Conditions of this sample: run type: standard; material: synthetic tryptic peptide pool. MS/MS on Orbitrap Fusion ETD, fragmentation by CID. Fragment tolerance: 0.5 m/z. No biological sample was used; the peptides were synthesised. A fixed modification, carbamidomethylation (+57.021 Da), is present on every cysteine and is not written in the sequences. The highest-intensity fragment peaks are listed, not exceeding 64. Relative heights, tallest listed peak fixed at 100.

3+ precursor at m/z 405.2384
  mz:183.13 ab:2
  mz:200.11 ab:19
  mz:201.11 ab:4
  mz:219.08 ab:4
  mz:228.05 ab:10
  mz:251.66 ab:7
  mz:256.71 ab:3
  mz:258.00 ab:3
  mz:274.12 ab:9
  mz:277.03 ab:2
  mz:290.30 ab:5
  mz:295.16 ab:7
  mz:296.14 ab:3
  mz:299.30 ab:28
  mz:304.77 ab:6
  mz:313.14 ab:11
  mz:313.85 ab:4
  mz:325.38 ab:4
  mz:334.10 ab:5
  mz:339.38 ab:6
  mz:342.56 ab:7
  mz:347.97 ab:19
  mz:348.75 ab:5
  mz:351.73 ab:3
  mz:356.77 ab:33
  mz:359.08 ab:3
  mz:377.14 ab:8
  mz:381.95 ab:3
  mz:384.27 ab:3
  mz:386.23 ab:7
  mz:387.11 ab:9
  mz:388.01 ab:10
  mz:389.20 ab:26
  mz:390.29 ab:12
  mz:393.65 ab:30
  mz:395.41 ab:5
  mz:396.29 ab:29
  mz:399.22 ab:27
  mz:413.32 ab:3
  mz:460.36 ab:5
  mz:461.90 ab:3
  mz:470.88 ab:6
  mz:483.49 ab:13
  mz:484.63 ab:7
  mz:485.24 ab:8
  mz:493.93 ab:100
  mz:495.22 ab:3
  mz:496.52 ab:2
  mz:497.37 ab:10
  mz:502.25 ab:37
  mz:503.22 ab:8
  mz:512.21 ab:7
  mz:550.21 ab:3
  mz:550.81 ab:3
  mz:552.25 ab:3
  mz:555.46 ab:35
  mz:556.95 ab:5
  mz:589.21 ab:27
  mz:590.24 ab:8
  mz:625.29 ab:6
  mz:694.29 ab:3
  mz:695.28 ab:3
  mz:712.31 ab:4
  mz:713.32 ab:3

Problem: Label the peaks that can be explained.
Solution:
- 274.12: y2
- 389.20: y3
- 502.25: y4
- 589.21: y5
- 295.16: y5++
- 351.73: y6++
- 493.93: y8++
- 228.05: b2
- 384.27: b3
- 512.21: b4
- 625.29: b5
- 313.14: b5++
- 712.31: b6
- 356.77: b6++
- 495.22: b4-NH3
- 200.11: a2
- 399.22: parent-H2O+++
- 503.22: y4 iso1
- 590.24: y5 iso1

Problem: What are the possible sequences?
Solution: NIRQLSLDVR
Estimated probability: 99%
Close rivals: nothing close